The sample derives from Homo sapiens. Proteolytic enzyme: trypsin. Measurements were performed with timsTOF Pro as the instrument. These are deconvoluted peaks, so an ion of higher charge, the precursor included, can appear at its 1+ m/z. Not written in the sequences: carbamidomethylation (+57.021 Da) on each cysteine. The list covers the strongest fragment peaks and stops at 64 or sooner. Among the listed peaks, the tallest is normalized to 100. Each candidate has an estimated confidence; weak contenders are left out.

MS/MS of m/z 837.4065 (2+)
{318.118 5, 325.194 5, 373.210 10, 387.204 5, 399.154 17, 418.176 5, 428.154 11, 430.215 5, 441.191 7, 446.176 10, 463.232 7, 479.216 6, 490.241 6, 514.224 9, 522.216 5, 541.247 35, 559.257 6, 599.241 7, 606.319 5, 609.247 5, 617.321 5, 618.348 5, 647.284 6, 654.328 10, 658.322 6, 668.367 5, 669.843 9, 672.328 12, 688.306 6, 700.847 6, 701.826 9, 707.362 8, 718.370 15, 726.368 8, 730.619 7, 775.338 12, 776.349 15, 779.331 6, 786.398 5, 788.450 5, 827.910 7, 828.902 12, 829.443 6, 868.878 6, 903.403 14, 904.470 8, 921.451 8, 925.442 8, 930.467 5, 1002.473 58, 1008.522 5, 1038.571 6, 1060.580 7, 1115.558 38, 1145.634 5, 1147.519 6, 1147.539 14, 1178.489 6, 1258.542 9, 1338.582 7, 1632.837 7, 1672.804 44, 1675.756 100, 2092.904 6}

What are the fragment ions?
[(373.21, "y3"), (418.18, "a4"), (428.15, "b4-H2O"), (446.18, "b4"), (541.25, "b5-H2O"), (559.26, "b5"), (606.32, "y11-NH3 2+"), (654.33, "b6-H2O"), (669.84, "y12-H2O 2+"), (672.33, "b6"), (688.31, "y6"), (707.36, "y13 2+"), (775.34, "y7"), (828.90, "parent-NH3 2+"), (903.40, "y8"), (1002.47, "y9"), (1115.56, "y10")]

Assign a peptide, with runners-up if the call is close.
EMGQLIVQSAEDPEK
Probability: 99%
Competing matches: n/a